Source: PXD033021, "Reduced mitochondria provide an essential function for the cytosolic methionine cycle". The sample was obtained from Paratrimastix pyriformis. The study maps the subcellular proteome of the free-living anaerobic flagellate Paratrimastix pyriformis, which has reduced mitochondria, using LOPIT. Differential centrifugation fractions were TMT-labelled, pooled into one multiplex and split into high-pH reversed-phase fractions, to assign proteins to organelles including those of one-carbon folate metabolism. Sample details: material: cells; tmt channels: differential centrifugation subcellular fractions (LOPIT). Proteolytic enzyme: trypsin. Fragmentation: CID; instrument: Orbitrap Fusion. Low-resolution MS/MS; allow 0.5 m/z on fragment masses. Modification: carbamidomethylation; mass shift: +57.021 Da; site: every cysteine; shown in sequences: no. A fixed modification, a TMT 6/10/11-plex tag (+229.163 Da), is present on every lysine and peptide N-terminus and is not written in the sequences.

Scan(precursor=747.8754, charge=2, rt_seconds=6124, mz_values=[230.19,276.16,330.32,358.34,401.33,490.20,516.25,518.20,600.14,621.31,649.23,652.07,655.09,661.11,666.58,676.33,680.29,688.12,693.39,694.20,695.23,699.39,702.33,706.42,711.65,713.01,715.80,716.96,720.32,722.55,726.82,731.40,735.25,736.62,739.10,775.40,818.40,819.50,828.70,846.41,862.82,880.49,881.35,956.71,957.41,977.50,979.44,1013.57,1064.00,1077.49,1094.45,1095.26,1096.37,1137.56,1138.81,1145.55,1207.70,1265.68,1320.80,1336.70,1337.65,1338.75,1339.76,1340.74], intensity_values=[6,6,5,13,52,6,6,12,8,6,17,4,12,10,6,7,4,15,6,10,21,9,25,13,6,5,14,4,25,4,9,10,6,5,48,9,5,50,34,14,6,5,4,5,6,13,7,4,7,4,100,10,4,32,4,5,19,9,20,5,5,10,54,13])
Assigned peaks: 401.33 = y3 | 516.25 = y4 | 676.33 = y5 | 775.40 = y6 | 846.41 = y7 | 977.50 = y8 | 1137.56 = y9 | 358.34 = b1 | 518.20 = b2 | 649.23 = b3 | 720.32 = b4 | 819.50 = b5 | 979.44 = b6 | 1094.45 = b7 | 1207.70 = b8 | 1320.80 = b9 | 702.33 = b4-H2O | 1077.49 = b7-NH3 | 330.32 = a1 | 490.20 = a2 | 621.31 = a3 | 739.10 = parent-H2O^2 | 1095.26 = b7 13C
Best match: QCMAVCDLLR (very high, 99%)
Calculated mass: 1493.7356 Da
Precursor error: +0.5 ppm
Matched intensity: 57%
Backbone bonds with an ion: 9 of 9
From protein: UBR-type domain-containing protein (PAPYR_8638, A0ABQ8UDN7)
Residues: 1530-1539
Observed mass: 1493.736 Da